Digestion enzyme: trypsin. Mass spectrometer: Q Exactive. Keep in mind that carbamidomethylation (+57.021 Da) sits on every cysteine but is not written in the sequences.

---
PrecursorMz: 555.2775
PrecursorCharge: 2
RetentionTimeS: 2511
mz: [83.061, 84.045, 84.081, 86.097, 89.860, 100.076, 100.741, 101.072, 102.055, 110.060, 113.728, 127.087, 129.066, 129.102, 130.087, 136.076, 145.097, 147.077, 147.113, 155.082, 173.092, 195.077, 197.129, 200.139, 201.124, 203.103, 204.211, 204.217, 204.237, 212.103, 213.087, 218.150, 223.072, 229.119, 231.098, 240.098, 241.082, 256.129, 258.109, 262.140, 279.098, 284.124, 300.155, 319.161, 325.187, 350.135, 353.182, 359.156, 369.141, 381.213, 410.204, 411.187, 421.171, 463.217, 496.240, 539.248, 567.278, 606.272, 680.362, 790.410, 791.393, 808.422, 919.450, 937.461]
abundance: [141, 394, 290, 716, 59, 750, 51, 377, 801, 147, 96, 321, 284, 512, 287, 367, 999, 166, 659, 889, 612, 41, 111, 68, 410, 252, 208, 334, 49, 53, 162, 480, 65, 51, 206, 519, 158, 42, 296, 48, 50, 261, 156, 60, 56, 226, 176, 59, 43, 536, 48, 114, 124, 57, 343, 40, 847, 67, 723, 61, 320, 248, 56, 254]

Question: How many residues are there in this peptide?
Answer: Its length is 10 residues.

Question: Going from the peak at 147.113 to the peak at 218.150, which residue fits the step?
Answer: A difference of 71.037 is observed; it matches alanine (A), residue mass 71.037.

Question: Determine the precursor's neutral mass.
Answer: A neutral mass of 1108.540 Da follows from (m/z − 1.00728) × 2.

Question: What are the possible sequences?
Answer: ATEQLADYAK 99%

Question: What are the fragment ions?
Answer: 147.113 (y1); 218.150 (y2); 381.213 (y3); 496.240 (y4); 567.278 (y5); 680.362 (y6); 808.422 (y7); 937.461 (y8); 173.092 (b2); 129.102 (y1-H2O); 130.087 (y1-NH3); 200.139 (y2-H2O); 201.124 (y2-NH3); 790.410 (y7-H2O); 791.393 (y7-NH3); 919.450 (y8-H2O); 155.082 (b2-H2O); 284.124 (b3-H2O); 145.097 (a2); 203.103 (int(TE-CO)); 213.087 (int(TE-H2O)); 231.098 (int(TE)); 240.098 (int(EQ-H2O)); 258.109 (int(EQ)); 279.098 (int(DY)); 300.155 (int(LAD)); 350.135 (int(ADY)); 359.156 (int(TEQ)); 421.171 (int(ADYA)); 463.217 (int(LADY)); 84.045 (imm. E-H2O); 84.081 (imm. K-NH3); 86.097 (imm. L/I); 101.072 (imm. Q); 102.055 (imm. E); 136.076 (imm. Y)

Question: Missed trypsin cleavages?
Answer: Zero missed sites.